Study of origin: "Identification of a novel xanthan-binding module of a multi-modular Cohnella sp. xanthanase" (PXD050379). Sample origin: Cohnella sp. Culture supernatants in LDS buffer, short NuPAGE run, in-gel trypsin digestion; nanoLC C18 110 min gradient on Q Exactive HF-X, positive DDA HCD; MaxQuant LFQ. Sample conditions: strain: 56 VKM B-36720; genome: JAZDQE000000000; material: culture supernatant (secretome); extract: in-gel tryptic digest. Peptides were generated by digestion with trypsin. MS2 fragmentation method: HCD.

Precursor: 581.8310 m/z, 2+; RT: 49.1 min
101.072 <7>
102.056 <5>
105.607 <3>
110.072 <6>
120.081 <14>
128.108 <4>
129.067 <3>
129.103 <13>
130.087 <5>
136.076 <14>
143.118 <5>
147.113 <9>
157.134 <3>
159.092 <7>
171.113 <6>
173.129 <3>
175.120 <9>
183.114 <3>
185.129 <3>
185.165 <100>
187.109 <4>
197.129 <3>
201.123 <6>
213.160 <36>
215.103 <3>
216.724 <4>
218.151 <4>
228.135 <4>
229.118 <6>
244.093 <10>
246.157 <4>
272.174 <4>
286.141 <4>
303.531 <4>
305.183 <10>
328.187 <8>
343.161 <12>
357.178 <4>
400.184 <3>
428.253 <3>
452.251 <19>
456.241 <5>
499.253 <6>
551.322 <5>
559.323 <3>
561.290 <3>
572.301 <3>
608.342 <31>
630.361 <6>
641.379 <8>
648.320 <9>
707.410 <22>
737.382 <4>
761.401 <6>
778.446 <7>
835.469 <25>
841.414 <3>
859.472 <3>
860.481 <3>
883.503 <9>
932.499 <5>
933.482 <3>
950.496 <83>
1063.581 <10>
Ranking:
1. VLDGAVGVFSAK	near certain, 99%
Modifications: none; Molecular formula: C53H87N13O16; Theoretical neutral mass: 1161.6394 Da; Share of listed intensity explained: 73%; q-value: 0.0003; Neutral mass: 1161.647 Da
Peak assignments: a_2 185.165, y_10 950.496, b_2 213.160, y_6 608.342, y_9 835.469, y_7 707.410, y_4 452.251, imm. F 120.081, y_1-H2O 129.103, int DGAV 343.161, int DGA 244.093, y_11 1063.581, y_3 305.183, y_1 147.113, b_3 328.187, y_8 778.446, int GA-CO 101.072, int LD 229.118, y_2-NH3 201.123, int AV 171.113, int AV-CO 143.118, y_5 551.322, y_1-NH3 130.087, int LDGA 357.178, y_2 218.151, int GAV 228.135, int LDG 286.141, int GA 129.067